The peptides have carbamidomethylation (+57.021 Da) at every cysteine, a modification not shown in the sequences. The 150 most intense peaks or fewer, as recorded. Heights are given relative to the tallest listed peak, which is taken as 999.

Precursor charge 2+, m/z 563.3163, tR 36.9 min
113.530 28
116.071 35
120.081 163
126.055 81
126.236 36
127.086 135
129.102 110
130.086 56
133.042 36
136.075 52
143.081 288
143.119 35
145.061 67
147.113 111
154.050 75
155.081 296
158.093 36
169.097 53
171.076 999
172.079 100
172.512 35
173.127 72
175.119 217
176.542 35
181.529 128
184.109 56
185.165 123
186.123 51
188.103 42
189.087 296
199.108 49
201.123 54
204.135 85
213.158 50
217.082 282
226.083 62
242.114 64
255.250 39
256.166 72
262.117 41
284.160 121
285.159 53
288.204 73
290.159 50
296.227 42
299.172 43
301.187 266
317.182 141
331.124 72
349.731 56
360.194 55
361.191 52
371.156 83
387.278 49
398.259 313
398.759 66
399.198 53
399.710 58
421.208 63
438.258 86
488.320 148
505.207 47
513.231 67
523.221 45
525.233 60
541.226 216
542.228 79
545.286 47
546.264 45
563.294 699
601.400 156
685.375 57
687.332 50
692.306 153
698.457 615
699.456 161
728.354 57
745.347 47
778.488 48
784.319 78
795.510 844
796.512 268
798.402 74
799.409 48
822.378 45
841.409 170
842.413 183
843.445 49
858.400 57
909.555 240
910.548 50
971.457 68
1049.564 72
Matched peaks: 175.12 [y1]; 288.20 [y2]; 387.28 [y3]; 488.32 [y4]; 601.40 [y5]; 698.46 [y6]; 349.73 [y6++]; 795.51 [y7]; 398.26 [y7++]; 909.56 [y8]; 217.08 [b2]; 331.12 [b3]; 525.23 [b5]; 158.09 [y1-NH3]; 778.49 [y7-NH3]; 189.09 [a2]; 398.76 [y7++ M+1]; 699.46 [y6 M+1]; 796.51 [y7 M+1]
Potential peptides:
  SENPPLTVIR - 0.99
PTMs: none
Bonds covered: 8 of 9
Protein's organism: Mus musculus
Observed mass: 1124.618 Da
Residues whose order the peaks leave open: S1-E2

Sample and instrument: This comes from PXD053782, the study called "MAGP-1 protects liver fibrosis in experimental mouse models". In terms of species, the sample is from Mus musculus. The sample: material: liver extracellular matrix scaffold; genotype: wild type (Mfap2+/+ littermate); treatment: carbon tetrachloride (CCl4) injection; time: 8 weeks of CCl4; extract: decellularized insoluble matrix, in-solution digest. Proteolysis: trypsin. For these measurements the instrument was LTQ Orbitrap Elite and fragmentation was done by HCD.